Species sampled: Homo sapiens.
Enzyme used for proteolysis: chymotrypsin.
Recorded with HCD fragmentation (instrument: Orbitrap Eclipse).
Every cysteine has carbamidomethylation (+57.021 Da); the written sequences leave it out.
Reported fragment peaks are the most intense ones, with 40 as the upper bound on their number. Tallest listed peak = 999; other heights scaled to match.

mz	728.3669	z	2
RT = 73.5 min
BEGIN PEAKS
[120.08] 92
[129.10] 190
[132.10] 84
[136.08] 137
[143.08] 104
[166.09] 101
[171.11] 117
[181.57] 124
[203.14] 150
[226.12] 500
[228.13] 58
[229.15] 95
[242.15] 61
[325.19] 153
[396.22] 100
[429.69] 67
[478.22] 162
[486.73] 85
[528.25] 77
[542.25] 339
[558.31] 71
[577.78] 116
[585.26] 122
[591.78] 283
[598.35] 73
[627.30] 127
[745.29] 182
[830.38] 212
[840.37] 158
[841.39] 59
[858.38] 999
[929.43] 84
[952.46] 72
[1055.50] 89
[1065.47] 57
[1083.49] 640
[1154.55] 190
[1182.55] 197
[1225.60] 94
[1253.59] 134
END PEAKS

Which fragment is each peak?
mz,ion
132.10,y1
203.14,y2
598.35,y6
585.26,b5
745.29,b6
858.38,b7
429.69,b7++
478.22,b8++
1083.49,b9
542.25,b9++
1182.55,b10
591.78,b10++
1253.59,b11
627.30,b11++
840.37,b7-H2O
1065.47,b9-H2O
830.38,a7
1055.50,a9
1225.60,a11
143.08,int AA
171.11,int VA
226.12,int PQ
228.13,int QV
242.15,int VAA
325.19,int PQV
396.22,int PQVA

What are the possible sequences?
ESRPDCLPQVAAL
Probability correct: 99%
Other contenders: none in contention

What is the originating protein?
Delta-1-pyrroline-5-carboxylate synthase (ALDH18A1, P54886), residues 481 to 493.